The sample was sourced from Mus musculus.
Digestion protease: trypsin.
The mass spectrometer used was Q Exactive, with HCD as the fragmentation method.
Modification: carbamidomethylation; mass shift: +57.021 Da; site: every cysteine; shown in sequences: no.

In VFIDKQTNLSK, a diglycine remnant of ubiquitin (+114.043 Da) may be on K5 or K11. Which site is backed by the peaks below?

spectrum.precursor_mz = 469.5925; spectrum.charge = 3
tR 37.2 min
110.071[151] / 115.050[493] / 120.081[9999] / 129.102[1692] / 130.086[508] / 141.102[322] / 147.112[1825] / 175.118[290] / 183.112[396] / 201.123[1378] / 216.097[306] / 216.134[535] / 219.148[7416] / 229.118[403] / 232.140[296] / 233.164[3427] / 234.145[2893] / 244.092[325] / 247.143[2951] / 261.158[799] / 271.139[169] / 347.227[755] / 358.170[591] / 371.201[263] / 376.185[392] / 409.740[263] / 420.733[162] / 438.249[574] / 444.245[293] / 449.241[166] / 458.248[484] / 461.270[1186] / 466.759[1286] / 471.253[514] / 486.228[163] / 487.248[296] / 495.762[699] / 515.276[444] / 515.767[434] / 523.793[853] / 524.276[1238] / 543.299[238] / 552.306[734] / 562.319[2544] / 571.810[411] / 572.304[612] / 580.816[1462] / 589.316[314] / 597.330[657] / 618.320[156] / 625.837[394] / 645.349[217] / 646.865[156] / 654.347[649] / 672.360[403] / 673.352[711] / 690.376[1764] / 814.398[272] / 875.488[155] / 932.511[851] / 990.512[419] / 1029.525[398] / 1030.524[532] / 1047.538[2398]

y1 at 147.112, y2 at 234.145 and y5 at 562.319 can be explained by K5 but not by K11. The modification is on K5: VFIDK(gg)QTNLSK.

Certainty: near certain, 99%
What each peak is: 120.08 -> immonium F, 129.10 -> y1-H2O, 130.09 -> y1-NH3, 147.11 -> y1, 183.11 -> internal-LS-H2O, 201.12 -> internal-LS, 216.10 -> internal-TN, 216.13 -> y2-H2O, 219.15 -> a2, 229.12 -> internal-ID, 233.16 -> internal-FI-CO, 234.15 -> y2, 247.14 -> b2, 261.16 -> internal-FI, 347.23 -> y3, 358.17 -> internal-DK(gg), 371.20 -> internal-K(gg)Q, 376.19 -> internal-FID, 444.25 -> y4-NH3, 458.25 -> y7-NH3^2, 461.27 -> y4, 466.76 -> y7^2, 471.25 -> internal-IDK(gg), 486.23 -> internal-DK(gg)Q, 524.28 -> y8^2, 562.32 -> y5, 571.81 -> y9-H2O^2, 572.30 -> y9-NH3^2, 580.82 -> y9^2, 618.32 -> internal-FIDK(gg), 645.35 -> y10-H2O^2, 654.35 -> y10^2, 672.36 -> y6-H2O, 673.35 -> y6-NH3, 690.38 -> y6, 932.51 -> y7, 1029.53 -> y8-H2O, 1047.54 -> y8